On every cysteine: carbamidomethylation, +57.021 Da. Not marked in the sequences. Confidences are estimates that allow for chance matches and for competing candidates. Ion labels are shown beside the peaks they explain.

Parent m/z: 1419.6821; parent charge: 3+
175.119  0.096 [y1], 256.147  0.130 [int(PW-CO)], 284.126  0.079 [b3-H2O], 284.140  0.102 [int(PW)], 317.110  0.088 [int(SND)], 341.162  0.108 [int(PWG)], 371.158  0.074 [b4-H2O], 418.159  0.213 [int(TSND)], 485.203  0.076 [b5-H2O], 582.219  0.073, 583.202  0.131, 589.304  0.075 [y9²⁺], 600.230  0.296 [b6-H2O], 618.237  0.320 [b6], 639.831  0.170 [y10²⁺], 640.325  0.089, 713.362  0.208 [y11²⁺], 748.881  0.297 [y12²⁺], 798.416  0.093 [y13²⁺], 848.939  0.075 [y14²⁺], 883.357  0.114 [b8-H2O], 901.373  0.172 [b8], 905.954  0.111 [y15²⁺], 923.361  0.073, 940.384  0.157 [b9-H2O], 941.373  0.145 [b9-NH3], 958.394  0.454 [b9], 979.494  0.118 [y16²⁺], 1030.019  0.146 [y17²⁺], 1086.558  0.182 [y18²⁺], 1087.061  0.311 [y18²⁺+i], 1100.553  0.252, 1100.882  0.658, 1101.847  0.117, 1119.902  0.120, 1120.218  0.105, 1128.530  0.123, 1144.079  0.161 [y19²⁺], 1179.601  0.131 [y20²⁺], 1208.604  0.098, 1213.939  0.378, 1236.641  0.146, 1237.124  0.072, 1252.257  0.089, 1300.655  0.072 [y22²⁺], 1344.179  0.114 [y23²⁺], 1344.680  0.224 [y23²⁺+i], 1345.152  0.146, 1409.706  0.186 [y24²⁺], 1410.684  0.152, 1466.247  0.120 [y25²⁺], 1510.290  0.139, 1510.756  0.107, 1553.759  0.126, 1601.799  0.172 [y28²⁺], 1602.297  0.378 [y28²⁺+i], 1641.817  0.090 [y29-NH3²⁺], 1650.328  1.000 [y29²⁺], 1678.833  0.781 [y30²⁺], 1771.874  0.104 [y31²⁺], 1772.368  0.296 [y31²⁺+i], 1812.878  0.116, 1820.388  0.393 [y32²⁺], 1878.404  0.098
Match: EATSNDPWGPPSSLMSEIADLTFNTVAFTEVMGMLWRR (confidence 99%)
Modifications: none
Chemical formula: C188H286N48O59S3
Monoisotopic mass: 4256.0017 Da
Error: +5.3 ppm
Explained intensity: 72%
Backbone bonds with an ion: 22 of 37
Protein's organism: Homo sapiens
Neutral mass: 4256.024 Da
Order taken from the database: E1-D6, P11-S13, E17-I18, E30-R37

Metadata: Species: Homo sapiens. Proteins were proteolysed with trypsin. Fragmentation mode: HCD.